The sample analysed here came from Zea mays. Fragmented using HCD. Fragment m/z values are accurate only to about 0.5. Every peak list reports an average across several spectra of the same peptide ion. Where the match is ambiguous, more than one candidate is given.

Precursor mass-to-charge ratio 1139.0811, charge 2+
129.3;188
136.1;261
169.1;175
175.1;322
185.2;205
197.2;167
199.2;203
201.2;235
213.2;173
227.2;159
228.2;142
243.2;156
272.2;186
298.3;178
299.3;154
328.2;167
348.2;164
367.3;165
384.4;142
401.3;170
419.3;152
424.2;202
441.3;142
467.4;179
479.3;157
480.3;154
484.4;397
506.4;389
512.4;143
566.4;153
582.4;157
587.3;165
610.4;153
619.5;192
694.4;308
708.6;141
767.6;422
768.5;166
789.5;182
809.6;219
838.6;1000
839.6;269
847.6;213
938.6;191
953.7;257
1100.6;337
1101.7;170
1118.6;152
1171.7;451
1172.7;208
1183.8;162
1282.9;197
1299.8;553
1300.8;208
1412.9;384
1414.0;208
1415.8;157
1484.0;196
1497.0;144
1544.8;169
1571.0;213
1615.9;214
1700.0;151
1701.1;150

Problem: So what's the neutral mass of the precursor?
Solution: 2276.148 Da, found by subtracting 1.00728 from the m/z and multiplying the difference by 2.

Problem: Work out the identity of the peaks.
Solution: y1 +R at 175.1; y4 +PVI at 484.4; y6 +PW at 767.6; y7 +A at 838.6; y8 +D at 953.7; y9 +F at 1100.6; y10 +A at 1171.7; y11 +Q at 1299.8; y12 +I at 1412.9; y13 +A at 1484.0; y14 +S at 1571.0; y15 +E at 1700.0; y4-NH3 at 467.4; b2-H2O at 197.2; imm. Y at 136.1; y6 13C at 768.5; y7 13C at 839.6; y9 13C at 1101.7; y10 13C at 1172.7; y11 13C at 1300.8; y12 13C at 1414.0; y15 13C at 1701.1

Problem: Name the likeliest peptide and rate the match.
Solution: VDSYLESAIQAFDAPWPVIR
Certainty: very high
Next best: n/a

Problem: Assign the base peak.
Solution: mz=838.6; ion=y7; description=the last 7 residues (APWPVIR), charge 1+

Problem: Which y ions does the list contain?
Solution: y1, y4, y6, y7, y8, y9, y10, y11, y12, y13, y14 and y15.

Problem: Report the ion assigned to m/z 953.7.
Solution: Identity of m/z 953.7: y8 - the last 8 residues (DAPWPVIR), charge 1+.